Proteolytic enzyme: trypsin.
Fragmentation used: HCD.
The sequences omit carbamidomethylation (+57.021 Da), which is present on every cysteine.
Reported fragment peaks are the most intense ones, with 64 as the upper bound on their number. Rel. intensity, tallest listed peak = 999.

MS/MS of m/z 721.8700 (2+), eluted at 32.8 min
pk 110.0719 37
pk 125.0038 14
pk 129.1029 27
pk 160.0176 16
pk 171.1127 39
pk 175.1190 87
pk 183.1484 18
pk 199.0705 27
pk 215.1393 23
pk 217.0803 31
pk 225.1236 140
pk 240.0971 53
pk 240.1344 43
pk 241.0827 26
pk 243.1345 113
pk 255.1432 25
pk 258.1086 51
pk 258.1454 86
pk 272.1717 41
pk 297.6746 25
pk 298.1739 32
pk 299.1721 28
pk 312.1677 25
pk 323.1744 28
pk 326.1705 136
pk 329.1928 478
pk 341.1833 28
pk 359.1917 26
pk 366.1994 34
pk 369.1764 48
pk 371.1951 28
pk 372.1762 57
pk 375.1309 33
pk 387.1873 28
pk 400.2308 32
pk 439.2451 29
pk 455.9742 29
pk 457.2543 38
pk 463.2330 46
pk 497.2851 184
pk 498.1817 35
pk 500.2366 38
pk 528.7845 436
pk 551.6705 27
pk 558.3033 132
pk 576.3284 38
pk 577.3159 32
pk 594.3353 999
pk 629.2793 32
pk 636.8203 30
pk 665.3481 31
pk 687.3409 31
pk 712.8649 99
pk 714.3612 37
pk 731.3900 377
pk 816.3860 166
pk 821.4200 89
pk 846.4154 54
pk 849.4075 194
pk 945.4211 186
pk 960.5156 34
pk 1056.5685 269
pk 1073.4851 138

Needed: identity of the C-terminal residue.
R = arginine.

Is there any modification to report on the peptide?
Yes, this peptide has deamidation on N7.

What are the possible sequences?
LGSEPLN[Deamidated]HPPGAPR [very high]

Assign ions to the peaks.
175.12 y1
272.17 y2
400.23 y4
497.29 y5
594.34 y6
731.39 y7
366.20 y7^2
846.42 y8
1056.57 y10
528.78 y10^2
636.82 y12^2
171.11 b2
258.15 b3
387.19 b4
849.41 b8
255.14 y2-NH3
577.32 y6-NH3
714.36 y7-NH3
240.13 b3-H2O
369.18 b4-H2O
359.19 a4
821.42 a8
712.86 precursor-H2O^2
199.07 SE-H2O internal
217.08 SE internal
326.17 PLN[Deamidated] internal
463.23 PLN[Deamidated]H internal
110.07 immonium H

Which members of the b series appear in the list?
b2, b3, b4 and b8.